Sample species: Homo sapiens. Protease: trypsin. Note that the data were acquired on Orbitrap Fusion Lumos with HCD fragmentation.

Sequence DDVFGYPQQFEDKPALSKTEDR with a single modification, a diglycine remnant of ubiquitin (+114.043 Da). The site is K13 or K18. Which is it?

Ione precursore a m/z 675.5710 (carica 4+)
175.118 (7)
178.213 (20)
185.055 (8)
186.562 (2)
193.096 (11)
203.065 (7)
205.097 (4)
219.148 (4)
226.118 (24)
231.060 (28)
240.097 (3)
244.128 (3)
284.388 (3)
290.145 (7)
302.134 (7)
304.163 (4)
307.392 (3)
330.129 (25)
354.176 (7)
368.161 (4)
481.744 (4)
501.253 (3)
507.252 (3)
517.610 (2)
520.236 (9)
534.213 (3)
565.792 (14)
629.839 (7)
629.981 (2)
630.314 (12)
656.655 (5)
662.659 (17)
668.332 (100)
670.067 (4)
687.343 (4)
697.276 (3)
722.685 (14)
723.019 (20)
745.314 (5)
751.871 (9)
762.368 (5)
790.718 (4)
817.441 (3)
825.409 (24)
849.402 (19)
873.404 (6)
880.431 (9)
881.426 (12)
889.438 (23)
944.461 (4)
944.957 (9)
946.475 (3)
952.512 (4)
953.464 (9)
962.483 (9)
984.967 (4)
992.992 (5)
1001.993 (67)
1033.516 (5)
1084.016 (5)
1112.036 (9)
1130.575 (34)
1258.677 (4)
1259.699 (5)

With the modification at K18, the peptide reads DDVFGYPQQFEDKPALSK[GG]TEDR. A modification at K18 accounts for y9++ at 565.792, y6 at 849.402 and y9 at 1130.575, whereas one at K13 does not.

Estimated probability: 0.99
Assignments: 175.12: y1 | 203.07: a2 | 205.10: int(FG) | 226.12: int(PQ) | 231.06: b2 | 244.13: int(DK) | 290.15: y2 | 302.13: a3 | 304.16: int(VFG) | 330.13: b3 | 354.18: int(PQQ) | 368.16: int(FGY) | 481.74: y7++ | 520.24: y4 | 534.21: b5 | 565.79: y9++ | 629.84: y10++ | 668.33: y16+++ | 687.34: y11++ | 697.28: b6 | 722.69: y17+++ | 723.02: y17+++ 13C | 745.31: int(PQQFED) | 751.87: y12++ | 762.37: y5 | 790.72: y19+++ | 825.41: y13++ | 849.40: y6 | 880.43: y14-H2O++ | 889.44: y14++ | 944.46: y15-H2O++ | 944.96: y15-NH3++ | 953.46: y15++ | 962.48: y7 | 992.99: y16-H2O++ | 1001.99: y16++ | 1033.52: y8 | 1112.04: y18++ | 1130.58: y9 | 1258.68: y10